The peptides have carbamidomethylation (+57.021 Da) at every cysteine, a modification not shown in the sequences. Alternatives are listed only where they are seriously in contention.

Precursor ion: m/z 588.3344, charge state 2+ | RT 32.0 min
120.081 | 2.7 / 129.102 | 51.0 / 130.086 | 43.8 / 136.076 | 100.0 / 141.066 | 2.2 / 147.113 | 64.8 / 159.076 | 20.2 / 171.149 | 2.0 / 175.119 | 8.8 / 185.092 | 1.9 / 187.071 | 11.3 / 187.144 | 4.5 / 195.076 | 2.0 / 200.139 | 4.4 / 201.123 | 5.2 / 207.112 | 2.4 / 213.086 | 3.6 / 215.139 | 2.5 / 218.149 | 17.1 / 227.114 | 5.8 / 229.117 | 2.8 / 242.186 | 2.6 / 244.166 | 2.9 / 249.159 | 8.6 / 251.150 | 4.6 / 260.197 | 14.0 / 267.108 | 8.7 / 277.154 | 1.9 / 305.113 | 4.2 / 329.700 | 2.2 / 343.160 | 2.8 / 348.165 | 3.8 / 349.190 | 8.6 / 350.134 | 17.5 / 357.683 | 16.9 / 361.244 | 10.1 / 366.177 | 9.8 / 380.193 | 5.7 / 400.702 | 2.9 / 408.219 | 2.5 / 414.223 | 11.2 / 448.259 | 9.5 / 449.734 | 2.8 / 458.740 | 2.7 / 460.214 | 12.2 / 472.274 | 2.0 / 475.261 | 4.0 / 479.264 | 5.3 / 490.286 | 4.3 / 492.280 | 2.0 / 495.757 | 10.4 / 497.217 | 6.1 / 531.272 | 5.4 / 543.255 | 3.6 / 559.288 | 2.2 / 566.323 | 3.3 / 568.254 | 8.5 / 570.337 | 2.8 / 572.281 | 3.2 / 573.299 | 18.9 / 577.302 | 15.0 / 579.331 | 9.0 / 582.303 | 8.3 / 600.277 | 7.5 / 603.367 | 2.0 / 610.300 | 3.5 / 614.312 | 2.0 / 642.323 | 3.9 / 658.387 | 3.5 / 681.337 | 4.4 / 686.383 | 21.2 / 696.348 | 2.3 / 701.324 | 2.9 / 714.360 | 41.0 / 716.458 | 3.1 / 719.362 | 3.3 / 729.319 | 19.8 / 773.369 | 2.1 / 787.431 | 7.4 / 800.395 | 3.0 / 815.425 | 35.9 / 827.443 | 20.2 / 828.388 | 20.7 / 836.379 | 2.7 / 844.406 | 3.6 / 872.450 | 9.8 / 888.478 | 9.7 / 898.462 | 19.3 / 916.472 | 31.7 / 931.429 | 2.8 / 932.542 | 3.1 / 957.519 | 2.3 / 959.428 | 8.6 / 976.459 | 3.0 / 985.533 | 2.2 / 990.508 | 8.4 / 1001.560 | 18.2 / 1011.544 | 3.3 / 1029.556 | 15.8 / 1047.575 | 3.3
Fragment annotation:
* 147.113 = y1
* 129.102 = y1-H2O
* 130.086 = y1-NH3
* 815.425 = b7
* 916.472 = b8
* 686.383 = b6
* 898.462 = b8-H2O
* 573.299 = b5
* 1001.560 = a9
* 1029.556 = b9
* 260.197 = y2
* 460.214 = b4
* 361.244 = y3
* 888.478 = a8
* 579.331 = p-H2O^2+
* 787.431 = a7
* 227.114 = b2-NH3
* 490.286 = y4
* 658.387 = a6
* 1011.544 = b9-H2O
* 716.458 = y6
* 449.734 = b8-H2O^2+
* 458.740 = b8^2+
* 242.186 = y2-H2O
* 408.219 = b7^2+
* 472.274 = y4-H2O
* 603.367 = y5
Peptide: SRTDLIETLK (high, 99%)
Modified residues: none; Theoretical neutral mass: 1174.6558 Da; Mass error: -1.3 ppm; Bond coverage: 6 of 9; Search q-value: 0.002

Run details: Conditions of this sample: organism: Metallosphaera javensis and Candidatus Micrarchaeota ARM-1; material: whole cells; treatment: co-culture with symbiont ARM-1. The enzyme used for digestion was trypsin. The instrument in this experiment was Orbitrap Exploris 480; ions were fragmented by HCD.